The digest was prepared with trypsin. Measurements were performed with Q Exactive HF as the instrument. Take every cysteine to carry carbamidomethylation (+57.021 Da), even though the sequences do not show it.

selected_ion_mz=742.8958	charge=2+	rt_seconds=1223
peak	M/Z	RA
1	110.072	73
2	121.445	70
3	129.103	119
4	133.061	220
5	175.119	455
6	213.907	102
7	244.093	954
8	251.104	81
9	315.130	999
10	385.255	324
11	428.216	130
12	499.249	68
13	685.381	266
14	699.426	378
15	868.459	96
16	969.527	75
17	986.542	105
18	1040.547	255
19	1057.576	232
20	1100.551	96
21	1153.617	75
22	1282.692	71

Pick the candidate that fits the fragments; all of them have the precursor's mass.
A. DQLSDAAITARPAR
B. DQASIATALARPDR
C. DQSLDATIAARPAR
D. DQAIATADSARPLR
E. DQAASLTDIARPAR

D
Matched b and y fragment ions: 3 for A, 4 for B, 3 for C, 10 for D and 4 for E.

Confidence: secure
Peak annotations:
y1 175.119
y3 385.255
y6 699.426
y9 986.542
y10 1057.576
y13 2+ 685.381
b2 244.093
b3 315.130
b4 428.216
b5 499.249
y8-NH3 868.459
y10-NH3 1040.547